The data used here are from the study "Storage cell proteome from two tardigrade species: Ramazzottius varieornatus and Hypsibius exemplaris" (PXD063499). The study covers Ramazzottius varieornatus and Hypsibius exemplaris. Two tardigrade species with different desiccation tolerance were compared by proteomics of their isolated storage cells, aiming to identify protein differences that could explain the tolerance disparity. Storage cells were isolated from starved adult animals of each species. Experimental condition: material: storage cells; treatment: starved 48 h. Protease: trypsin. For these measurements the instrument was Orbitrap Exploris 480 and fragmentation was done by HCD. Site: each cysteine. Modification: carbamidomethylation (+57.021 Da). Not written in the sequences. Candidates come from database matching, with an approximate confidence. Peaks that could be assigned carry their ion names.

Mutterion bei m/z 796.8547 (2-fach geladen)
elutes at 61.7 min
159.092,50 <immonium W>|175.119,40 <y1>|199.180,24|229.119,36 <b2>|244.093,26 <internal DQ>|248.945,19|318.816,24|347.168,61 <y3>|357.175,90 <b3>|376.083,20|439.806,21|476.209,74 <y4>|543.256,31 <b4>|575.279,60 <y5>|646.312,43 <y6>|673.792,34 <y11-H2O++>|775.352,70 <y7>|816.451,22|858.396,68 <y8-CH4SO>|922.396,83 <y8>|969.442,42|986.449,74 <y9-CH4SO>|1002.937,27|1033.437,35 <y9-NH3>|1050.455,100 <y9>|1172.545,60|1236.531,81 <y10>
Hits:
#1 LDQWQM(ox)EAVEGDR (prob. 0.99)
Modified residues: oxidation on M6
Chemical formula: C66H101N19O25S
Precursor error: +0.7 ppm
Explained intensity: 80%
From protein: Tardigrade-unique protein with predicted mitochondria targeting peptide 3 (ATPM3, A0A0E3VIU6)
Residues: 198-210